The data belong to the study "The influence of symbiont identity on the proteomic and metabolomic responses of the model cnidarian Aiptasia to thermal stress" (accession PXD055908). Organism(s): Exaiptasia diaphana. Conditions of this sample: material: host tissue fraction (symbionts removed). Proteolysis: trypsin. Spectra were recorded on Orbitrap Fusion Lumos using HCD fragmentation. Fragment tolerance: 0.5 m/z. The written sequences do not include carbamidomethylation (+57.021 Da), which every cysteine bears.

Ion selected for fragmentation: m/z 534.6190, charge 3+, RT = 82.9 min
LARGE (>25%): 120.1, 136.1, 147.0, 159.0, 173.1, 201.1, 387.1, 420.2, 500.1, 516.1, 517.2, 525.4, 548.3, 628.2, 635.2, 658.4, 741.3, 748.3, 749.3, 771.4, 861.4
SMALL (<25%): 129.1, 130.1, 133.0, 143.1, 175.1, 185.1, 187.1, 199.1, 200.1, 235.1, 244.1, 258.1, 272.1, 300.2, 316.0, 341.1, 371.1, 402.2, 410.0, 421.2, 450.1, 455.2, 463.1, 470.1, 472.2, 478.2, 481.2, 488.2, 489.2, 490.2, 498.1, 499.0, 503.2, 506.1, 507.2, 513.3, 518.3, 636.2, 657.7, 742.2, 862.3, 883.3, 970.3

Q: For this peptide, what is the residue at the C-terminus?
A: K, lysine.

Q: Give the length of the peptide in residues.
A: Number of residues: 15.

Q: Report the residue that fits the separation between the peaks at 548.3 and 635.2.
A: The spacing comes out at 86.9. That corresponds to serine (S), residue mass 87.0.

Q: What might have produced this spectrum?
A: AEDAIQLILSQTGDK
ID confidence: 0.99

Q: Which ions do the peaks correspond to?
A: y1 (147.0); a2 (173.1); b2 (201.1); y2-H2O (244.1); b3 (316.0); b7++ (371.1); b4 (387.1); y4 (420.2); a5 (472.2); y9++ (488.2); b5 (500.1); y5 (548.3); b6 (628.2); y6 (635.2); y6 isotope (636.2); b7 (741.3); b7 isotope (742.2); y7 (748.3); y7 isotope (749.3); y8 (861.4); y8 isotope (862.3)

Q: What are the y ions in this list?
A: y1, y4, y5, y6, y7, y8 and y9.

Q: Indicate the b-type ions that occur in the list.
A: b2, b3, b4, b5, b6 and b7.

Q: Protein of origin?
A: Uncharacterized protein (A0A913YAQ1), residues 597 to 611.